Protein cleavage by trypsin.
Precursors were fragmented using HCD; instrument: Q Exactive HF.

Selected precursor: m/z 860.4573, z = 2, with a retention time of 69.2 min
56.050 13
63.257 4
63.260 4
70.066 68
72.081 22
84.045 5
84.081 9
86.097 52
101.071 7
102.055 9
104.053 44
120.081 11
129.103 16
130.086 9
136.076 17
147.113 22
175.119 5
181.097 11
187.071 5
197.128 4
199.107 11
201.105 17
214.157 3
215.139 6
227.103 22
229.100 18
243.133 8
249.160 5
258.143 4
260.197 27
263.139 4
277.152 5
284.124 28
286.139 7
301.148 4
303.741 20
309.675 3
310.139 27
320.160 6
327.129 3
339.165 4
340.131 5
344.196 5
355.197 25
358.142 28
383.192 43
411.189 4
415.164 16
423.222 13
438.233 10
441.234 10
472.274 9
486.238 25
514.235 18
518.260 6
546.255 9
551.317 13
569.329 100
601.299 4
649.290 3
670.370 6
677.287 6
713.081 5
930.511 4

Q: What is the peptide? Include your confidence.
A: MPEGVYIFLTPPDIK [confident]

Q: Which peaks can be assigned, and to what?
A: 569.329 [y5], 70.066 [imm(P)], 86.097 [imm(L/I)], 104.053 [imm(M)], 383.192 [int. PEGV], 358.142 [b3], 284.124 [int. PEG], 310.139 [int. PPD], 260.197 [y2], 486.238 [a5], 72.081 [imm(V)], 227.103 [int. PE], 147.113 [y1], 514.235 [b5], 229.100 [b2], 201.105 [a2], 136.076 [imm(Y)], 415.164 [b4], 129.103 [y1-H2O], 423.222 [int. PPDI], 551.317 [y5-H2O], 199.107 [int. TP], 120.081 [imm(F)], 181.097 [int. TP-H2O], 102.055 [imm(E)], 84.081 [imm(K-NH3)], 546.255 [int. PEGVY], 130.086 [y1-NH3], 472.274 [y4], 286.139 [int. EGV], 215.139 [int. LT], 670.370 [y6], 320.160 [int. GVY], 677.287 [b6], 249.160 [int. YI-CO], 84.045 [imm(E-H2O)], 340.131 [b3-H2O], 277.152 [int. YI], 187.071 [int. EG], 197.128 [int. LT-H2O], 411.189 [int. TPPD], 263.139 [int. VY]

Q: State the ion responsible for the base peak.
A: The peak at m/z 569.329 comes from y5, that is, the last 5 residues (PPDIK), charge 1+.

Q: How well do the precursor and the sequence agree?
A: Calculated m/z 860.4549 implies an error of +2.7 ppm.

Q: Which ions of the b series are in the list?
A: b2, b3, b4, b5 and b6.